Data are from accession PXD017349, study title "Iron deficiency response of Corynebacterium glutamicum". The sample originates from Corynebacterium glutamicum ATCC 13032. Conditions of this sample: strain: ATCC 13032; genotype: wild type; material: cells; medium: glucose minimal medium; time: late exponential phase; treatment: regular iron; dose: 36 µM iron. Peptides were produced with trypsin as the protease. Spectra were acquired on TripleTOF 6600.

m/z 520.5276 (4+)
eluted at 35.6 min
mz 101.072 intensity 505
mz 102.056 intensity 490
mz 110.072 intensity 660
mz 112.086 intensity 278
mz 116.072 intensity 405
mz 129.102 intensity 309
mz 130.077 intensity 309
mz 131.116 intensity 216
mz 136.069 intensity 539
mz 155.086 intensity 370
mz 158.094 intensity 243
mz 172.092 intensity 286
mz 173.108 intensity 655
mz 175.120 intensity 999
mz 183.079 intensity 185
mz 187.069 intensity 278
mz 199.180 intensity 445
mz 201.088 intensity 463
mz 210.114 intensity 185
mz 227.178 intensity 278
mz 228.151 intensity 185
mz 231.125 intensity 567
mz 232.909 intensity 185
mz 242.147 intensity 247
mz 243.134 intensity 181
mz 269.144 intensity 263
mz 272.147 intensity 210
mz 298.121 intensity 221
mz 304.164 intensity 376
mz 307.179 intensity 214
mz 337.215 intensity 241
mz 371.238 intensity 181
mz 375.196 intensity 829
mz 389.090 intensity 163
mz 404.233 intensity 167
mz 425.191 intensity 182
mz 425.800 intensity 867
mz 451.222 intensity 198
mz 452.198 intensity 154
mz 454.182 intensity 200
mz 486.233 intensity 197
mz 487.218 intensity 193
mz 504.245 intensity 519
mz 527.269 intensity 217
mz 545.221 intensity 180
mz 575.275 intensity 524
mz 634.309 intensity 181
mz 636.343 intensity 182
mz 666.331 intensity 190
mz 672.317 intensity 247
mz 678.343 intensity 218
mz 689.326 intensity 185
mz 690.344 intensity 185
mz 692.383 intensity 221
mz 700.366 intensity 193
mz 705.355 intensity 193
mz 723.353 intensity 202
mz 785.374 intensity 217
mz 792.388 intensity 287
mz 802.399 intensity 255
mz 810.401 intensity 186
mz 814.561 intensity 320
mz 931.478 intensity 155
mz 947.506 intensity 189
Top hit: ILQAEGEKHASILNAEAER (0.90)
Elemental formula: C88H147N27O31 | Theoretical neutral mass: 2078.0756 Da | Precursor mass error: +2.7 ppm | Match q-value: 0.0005 | Protein's organism: Corynebacterium glutamicum | Residues the ladder does not order: Q3-I12
Fragment ions: 101.072 [imm. Q] | 102.056 [imm. E] | 110.072 [imm. H] | 112.086 [imm. R-NH3] | 158.094 [y1-NH3] | 175.120 [y1] | 199.180 [a2] | 227.178 [b2] | 304.164 [y2] | 375.196 [y3] | 486.233 [y4-H2O] | 487.218 [y4-NH3] | 504.245 [y4] | 575.275 [y5] | 689.326 [y6] | 785.374 [y7-NH3] | 802.399 [y7]